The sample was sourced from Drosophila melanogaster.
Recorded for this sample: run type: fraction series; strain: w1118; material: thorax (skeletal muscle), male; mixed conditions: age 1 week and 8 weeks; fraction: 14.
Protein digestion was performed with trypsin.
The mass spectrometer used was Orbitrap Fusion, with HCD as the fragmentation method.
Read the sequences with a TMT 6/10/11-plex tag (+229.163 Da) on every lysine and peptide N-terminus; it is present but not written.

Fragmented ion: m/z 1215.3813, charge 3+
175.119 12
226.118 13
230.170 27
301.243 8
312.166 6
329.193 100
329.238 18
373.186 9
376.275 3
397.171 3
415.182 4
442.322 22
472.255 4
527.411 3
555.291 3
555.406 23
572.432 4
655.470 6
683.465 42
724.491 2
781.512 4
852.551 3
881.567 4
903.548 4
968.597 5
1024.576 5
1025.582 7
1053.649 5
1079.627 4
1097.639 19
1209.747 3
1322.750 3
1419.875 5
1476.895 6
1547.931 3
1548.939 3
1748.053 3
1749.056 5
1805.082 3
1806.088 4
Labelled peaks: y1 at 175.12 | QP internal at 226.12 | intact tag at 230.17 | a1 at 301.24 | y3-NH3 at 312.17 | y3 at 329.19 | b1 at 329.24 | PQF internal at 373.19 | PTSE internal at 415.18 | b2 at 442.32 | PQFV internal at 472.26 | a3 at 527.41 | b3 at 555.41 | a4 at 655.47 | b4 at 683.47 | PLGVK internal at 724.49 | b6 at 881.57 | b7 at 968.60 | y10 at 1024.58 | y10 13C at 1025.58 | b8-H2O at 1079.63 | b8 at 1097.64 | b10 at 1322.75 | y15 at 1748.05 | y15 13C at 1749.06 | y16 at 1805.08 | y16 13C at 1806.09
Proposed sequence: VLLQPTSEPQFVTVAGPLGVKPSAIVLDPGR (90%)
Modifications: only the fixed ones
Mass error: +2.8 ppm
Intensity explained: 88%
Precursor neutral mass: 3643.122 Da
Order not shown by the fragments: P5-T6, P9-Q10, F11-A15, P17-K21, P22-D28, P29-G30